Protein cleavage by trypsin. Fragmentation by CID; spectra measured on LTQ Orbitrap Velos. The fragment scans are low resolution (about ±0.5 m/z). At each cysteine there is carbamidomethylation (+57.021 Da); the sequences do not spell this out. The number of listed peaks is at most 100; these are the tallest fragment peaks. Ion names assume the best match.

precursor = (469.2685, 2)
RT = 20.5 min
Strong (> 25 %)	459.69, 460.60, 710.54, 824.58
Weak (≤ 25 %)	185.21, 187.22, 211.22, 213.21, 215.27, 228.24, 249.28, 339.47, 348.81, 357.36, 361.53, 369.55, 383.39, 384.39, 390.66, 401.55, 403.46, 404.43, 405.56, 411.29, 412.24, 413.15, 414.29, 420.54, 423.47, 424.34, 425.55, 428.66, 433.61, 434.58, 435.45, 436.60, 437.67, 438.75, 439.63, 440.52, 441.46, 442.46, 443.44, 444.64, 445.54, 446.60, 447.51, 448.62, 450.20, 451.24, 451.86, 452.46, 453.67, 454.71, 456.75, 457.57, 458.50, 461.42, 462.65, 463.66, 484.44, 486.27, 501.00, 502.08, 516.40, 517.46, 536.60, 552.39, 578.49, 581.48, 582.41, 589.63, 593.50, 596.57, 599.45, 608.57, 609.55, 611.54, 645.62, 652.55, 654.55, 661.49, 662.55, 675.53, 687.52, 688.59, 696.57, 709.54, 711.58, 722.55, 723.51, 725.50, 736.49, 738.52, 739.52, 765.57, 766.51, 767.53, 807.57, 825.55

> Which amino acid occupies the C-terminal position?
Lysine [K].

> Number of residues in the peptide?
The peptide has 8 residues.

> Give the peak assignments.
339.47 is y3, 452.46 is y4, 581.48 is y5, 710.54 is y6, 824.58 is y7, 228.24 is b2, 357.36 is b3, 486.27 is b4, 599.45 is b5, 807.57 is y7-NH3, 211.22 is b2-NH3, 460.60 is p-H2O(2+), 711.58 is y6 isotope, 825.55 is y7 isotope

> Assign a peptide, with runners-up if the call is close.
INEEISVK(+6.02) (0.95)

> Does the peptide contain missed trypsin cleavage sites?
No missed cleavages.